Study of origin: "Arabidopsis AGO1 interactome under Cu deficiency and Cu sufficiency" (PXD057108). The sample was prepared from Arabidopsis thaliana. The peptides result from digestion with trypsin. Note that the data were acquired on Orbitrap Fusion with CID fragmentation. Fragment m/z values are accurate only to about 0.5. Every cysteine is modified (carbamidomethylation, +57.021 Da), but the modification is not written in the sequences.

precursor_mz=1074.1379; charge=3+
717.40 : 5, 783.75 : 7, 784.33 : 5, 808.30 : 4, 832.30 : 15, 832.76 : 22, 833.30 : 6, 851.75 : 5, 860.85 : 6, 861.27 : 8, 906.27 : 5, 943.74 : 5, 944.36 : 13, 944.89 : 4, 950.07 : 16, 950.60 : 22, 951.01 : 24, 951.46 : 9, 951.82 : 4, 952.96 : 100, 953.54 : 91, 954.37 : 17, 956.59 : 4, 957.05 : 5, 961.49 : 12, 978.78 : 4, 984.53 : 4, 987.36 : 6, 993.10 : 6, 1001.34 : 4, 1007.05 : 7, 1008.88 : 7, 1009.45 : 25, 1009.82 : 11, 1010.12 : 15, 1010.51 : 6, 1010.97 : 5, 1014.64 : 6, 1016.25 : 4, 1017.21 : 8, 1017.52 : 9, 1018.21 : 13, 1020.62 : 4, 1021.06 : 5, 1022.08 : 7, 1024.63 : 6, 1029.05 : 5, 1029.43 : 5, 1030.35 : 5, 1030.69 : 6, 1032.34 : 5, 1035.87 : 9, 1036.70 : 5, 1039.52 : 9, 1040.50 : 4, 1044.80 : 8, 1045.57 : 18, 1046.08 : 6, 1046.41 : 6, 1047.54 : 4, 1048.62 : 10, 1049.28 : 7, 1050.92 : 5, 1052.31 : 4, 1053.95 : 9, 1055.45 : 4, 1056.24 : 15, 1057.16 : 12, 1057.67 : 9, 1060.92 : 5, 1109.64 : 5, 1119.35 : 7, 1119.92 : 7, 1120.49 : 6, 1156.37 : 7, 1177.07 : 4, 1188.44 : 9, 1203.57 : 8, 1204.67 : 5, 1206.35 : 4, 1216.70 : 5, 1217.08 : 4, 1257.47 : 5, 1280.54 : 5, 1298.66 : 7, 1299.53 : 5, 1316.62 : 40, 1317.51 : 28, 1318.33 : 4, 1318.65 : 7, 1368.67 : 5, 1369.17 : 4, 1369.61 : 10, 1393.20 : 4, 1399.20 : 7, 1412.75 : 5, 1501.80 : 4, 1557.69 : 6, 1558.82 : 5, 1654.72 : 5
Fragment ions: 832.76 [y16^2], 952.96 [y19^2], 1009.45 [y20^2], 1045.57 [b21^2], 1188.44 [y11], 1203.57 [b11], 1204.67 [b11 M+1], 1316.62 [b12], 1317.51 [b12 M+1], 1557.69 [b15], 1558.82 [b15 M+1], 1654.72 [b16]
Best hit: M[+15.9949]SYSPQTGDGYLPSGPPPPSGYANAMYEGGR [90%]
Modified residues: oxidation on M1
Elemental formula: C140H202N36O48S2
Precursor error: +0.2 ppm
Share of listed intensity explained: 28%
Cleavages seen: 6 of 30
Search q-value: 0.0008
Neutral mass: 3219.392 Da